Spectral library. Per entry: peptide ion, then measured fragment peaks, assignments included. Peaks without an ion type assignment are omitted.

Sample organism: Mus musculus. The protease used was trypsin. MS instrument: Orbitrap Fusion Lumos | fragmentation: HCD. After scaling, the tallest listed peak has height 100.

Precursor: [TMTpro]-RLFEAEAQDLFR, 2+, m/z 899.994
(891.480, 100) parent-17^2
(435.272, 83) y3
(1364.714, 74) b9
(682.861, 54) b9^2
(175.119, 47) y1
(749.396, 22) y6
(949.476, 21) y8
(1338.669, 21) y11
(1624.854, 18) b11
(850.509, 17) b4
(1050.586, 15) b6
(1596.875, 14) a11
(739.405, 14) b10^2
(461.316, 14) b1
(1347.686, 13) b9-17
(120.081, 12) immonium F
(305.215, 12) intact tag
(890.987, 11) parent-18^2
(812.935, 11) b11^2
(322.187, 8) y2
(158.092, 8) y1-17
(1022.599, 8) a6
(1033.564, 7) b6-17
(1477.783, 7) b10
(1225.589, 7) y10
(550.297, 7) y4
(305.162, 7) y2-17
(1249.690, 7) b8
(833.487, 7) b4-17
(525.801, 6) b6^2
(1221.699, 6) a8
(674.347, 5) b9-17^2
Assignment confidence: 99%

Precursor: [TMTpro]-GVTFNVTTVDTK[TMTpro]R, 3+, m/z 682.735
(175.119, 100) y1
(823.465, 89) b5
(305.215, 84) intact tag
(1124.655, 81) y7
(120.081, 78) immonium F
(354.739, 76) y3^2
(562.351, 67) b3
(936.533, 54) b12^2
(922.538, 53) b6
(708.471, 48) y3
(1023.609, 46) y6
(709.423, 45) b4
(1585.894, 36) y11
(1338.734, 36) b10
(461.306, 35) b2
(1337.771, 33) y9
(362.236, 30) b1
Assignment confidence: 99%